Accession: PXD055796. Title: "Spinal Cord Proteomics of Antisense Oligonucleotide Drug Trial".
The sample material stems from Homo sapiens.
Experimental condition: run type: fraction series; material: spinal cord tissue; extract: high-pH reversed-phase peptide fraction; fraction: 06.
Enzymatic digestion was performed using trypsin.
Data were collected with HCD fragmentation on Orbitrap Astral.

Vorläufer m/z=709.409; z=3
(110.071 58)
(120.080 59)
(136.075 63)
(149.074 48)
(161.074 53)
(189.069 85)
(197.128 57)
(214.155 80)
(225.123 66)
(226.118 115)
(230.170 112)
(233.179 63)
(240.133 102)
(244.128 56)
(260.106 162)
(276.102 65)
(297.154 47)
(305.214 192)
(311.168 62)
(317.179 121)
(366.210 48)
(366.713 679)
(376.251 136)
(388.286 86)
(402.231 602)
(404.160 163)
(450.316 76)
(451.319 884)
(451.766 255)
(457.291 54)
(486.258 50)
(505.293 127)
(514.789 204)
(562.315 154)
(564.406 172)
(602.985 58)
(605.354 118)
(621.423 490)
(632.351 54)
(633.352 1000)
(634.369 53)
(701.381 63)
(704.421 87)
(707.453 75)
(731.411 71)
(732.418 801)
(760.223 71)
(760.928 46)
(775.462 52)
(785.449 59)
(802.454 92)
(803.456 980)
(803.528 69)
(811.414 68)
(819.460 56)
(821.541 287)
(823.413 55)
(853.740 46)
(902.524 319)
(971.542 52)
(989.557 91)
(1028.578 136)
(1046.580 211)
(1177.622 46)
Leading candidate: (+304.21)-AEGAVAVSGMQLSGLK(+304.21)
Assignment confidence: 99%
Chemical formula: C80[13C]14H162N20[15N]4O28S | Monoisotopic mass: 2125.2062 Da | Share of listed intensity explained: 65% | Bonds covered: 14 of 15 | Taxon: Homo sapiens | Neutral mass: 2125.205 Da | Residues whose order the peaks leave open: L12-S13
Ion assignments: [(451.319, "y1"), (564.406, "y2"), (621.423, "y3"), (821.541, "y5"), (376.251, "b1"), (505.293, "b2"), (562.315, "b3"), (633.352, "b4"), (732.418, "b5"), (803.456, "b6"), (902.524, "b7"), (989.557, "b8"), (1046.580, "b9"), (1177.622, "b10"), (803.528, "y5-H2O"), (802.454, "y14-H2O²⁺"), (785.449, "b6-H2O"), (971.542, "b8-H2O"), (605.354, "a4"), (704.421, "a5"), (775.462, "a6"), (161.074, "internal-GM-CO"), (189.069, "internal-GM"), (226.118, "internal-VSG-H2O"), (244.128, "internal-VSG"), (260.106, "internal-MQ"), (276.102, "internal-SGM"), (404.160, "internal-SGMQ"), (305.214, "cleaved tag")]